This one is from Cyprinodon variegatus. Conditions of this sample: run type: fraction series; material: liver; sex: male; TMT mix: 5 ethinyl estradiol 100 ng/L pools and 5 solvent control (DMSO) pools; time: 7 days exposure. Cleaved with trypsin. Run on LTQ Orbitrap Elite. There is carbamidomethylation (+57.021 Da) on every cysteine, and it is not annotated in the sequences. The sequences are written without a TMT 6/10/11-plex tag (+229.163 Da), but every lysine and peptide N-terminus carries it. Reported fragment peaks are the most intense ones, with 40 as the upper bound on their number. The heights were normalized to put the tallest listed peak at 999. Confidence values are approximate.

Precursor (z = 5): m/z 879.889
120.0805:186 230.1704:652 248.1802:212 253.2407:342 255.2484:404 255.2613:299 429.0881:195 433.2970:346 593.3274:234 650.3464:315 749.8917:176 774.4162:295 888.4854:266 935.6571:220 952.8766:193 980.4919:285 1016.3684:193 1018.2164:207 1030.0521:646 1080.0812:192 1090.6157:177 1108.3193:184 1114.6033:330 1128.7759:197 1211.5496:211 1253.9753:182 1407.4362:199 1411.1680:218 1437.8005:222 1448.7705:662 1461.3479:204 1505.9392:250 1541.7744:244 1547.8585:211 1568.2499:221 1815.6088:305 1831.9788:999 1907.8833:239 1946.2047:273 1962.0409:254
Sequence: FTYPTRPDIQVLNGLNVSVKPGQTLAFVGSSGCGK
P(correct): 0.60
Measured neutral mass: 4394.409 Da
Ion assignments:
- b14, 1831.9788
- b10, 1448.7705
- tag ion, 230.1704
- b16(2+), 1030.0521
- y2, 433.2970
- b18-NH3(2+), 1114.6033
- y4, 650.3464
- b11(2+), 774.4162
- y8, 980.4919
- y3, 593.3274
- b11, 1547.8585
- Imm-F, 120.0805